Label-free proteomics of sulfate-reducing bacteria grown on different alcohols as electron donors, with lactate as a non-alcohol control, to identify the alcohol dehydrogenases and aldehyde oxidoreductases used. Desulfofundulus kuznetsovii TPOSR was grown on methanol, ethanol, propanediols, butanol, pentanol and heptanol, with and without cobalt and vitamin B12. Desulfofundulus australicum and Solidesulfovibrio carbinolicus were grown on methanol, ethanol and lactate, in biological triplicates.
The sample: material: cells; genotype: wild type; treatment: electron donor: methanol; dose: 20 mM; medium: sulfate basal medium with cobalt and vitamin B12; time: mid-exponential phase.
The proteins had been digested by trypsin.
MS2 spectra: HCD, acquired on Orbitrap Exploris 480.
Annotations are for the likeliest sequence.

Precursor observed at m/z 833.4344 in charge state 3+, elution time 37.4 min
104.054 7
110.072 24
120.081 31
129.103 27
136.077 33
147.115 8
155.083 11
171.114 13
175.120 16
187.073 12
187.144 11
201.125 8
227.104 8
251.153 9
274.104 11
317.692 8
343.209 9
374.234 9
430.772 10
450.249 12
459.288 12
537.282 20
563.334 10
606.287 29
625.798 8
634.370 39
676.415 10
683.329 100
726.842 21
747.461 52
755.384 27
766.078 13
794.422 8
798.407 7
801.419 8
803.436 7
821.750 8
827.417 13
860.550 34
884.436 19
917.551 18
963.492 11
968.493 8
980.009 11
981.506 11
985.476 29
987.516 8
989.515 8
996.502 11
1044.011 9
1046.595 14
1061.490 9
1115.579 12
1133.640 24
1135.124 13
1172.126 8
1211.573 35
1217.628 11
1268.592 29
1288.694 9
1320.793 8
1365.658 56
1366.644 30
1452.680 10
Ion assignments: 110.072 imm H | 120.081 imm F | 155.083 int. PG | 171.114 int. LG | 175.120 y1 | 187.073 int. GE | 227.104 int. PE | 251.153 b2 | 274.104 int. GES | 317.692 b6(2+) | 374.234 b7(2+) | 430.772 b8(2+) | 450.249 b4 | 459.288 b9(2+) | 537.282 y4 | 563.334 b5 | 606.287 y10(2+) | 625.798 y11-H2O(2+) | 634.370 b6 | 683.329 y12(2+) | 726.842 y13(2+) | 747.461 b7 | 755.384 y6 | 827.417 prec-H2O(3+) | 860.550 b8 | 884.436 y7 | 917.551 b9 | 968.493 y18(2+) | 981.506 b19(2+) | 985.476 y8 | 1046.595 b10 | 1115.579 y21-H2O(2+) | 1133.640 b11 | 1172.126 y22-H2O(2+) | 1211.573 y10 | 1268.592 y11 | 1365.658 y12 | 1452.680 y13
Proposed sequence: HLAQLALLGESPGPETEAFSFQR (0.99)
PTMs: none; Chemical formula: C112H172N30O35; Theoretical neutral mass: 2497.2601 Da; Precursor error: +8.5 ppm; Explained intensity: 73%; Backbone bonds with an ion: 16 of 22; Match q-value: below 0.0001; Order taken from the database: H1-L2, A3-Q4, P14-E15, A18-F19, S20-Q22